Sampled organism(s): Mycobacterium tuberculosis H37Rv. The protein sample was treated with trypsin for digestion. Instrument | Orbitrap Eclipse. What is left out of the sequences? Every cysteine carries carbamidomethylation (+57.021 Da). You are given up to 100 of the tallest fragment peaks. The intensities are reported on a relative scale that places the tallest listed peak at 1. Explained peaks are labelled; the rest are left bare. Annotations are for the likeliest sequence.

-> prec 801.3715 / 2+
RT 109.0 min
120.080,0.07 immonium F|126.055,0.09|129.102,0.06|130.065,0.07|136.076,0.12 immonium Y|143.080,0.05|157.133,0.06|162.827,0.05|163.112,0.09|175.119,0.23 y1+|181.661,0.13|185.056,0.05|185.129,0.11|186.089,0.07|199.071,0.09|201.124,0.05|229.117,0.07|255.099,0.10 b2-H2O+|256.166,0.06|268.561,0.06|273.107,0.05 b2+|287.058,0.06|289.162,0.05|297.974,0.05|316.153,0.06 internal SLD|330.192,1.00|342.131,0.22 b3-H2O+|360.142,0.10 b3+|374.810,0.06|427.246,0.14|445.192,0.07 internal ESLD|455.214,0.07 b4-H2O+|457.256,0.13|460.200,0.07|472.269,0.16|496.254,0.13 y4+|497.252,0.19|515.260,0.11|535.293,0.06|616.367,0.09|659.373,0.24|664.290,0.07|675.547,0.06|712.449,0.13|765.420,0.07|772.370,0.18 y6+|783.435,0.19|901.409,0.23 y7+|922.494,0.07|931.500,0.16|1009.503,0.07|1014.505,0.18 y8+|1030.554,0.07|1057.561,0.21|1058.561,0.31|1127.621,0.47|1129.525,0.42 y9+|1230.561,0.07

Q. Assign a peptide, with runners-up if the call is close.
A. (ac)-TESLDLEFESAYR, 99%

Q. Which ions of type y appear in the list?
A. y1, y4, y6, y7, y8 and y9.

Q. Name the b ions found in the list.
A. b2 and b3.

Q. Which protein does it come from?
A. 2-heptyl-1-hydroxyquinolin-4(1H)-one methyltransferase (htm, P9WKL5), residues 18 to 30.